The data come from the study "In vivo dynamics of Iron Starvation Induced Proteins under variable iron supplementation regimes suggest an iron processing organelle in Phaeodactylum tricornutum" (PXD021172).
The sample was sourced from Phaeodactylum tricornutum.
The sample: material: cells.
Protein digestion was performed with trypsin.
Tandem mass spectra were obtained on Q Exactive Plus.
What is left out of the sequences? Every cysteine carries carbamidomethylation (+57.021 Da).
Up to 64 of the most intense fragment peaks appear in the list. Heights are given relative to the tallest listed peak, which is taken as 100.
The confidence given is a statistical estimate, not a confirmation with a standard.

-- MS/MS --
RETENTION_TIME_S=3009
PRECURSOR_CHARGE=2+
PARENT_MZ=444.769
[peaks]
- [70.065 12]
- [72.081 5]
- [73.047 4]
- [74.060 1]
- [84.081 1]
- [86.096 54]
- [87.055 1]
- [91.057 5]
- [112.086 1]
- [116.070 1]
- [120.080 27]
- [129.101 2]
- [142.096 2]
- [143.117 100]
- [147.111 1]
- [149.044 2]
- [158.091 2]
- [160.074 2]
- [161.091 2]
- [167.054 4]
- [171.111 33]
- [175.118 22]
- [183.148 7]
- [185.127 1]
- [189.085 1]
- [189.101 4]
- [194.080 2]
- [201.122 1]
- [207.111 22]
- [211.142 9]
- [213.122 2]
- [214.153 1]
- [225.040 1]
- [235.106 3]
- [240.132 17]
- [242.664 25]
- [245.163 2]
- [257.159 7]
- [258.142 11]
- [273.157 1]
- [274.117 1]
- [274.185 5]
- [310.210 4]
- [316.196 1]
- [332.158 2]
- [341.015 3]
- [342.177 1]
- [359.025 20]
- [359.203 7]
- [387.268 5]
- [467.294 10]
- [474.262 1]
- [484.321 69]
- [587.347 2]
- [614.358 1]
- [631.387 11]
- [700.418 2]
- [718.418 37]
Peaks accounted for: y1 +R (175.118) | y2 +V (274.185) | y3 +I (387.268) | y4 +P (484.321) | y4(2+) (242.664) | y5 +F (631.387) | y5(2+) (316.196) | y6 +S (718.418) | b2 +GL (171.111) | b3 +S (258.142) | y1-NH3 (158.091) | y2-NH3 (257.159) | y4-NH3 (467.294) | y5-NH3 (614.358) | b3-H2O (240.132) | a2 (143.117) | int PI-CO (183.148) | int LS (201.122) | int SF-CO (207.111) | int PI (211.142) | int SF (235.106) | int PIV (310.210) | int SFP (332.158) | imm(P) (70.065) | imm(V) (72.081) | imm(L/I) (86.096) | imm(R-NH3) (112.086) | imm(F) (120.080)
Match: GLSFPIVR, 99%
Modified residues: none | Molecular formula: C42H69N11O10 | Calculated monoisotopic mass: 887.5229 Da | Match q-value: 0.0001 | Source protein: Heat shock protein Hsp70 (HSP70F, B7GE61) | Location: 471-478 | Species: Phaeodactylum tricornutum | Neutral mass: 887.523 Da | Residues whose order the peaks leave open: G1-L2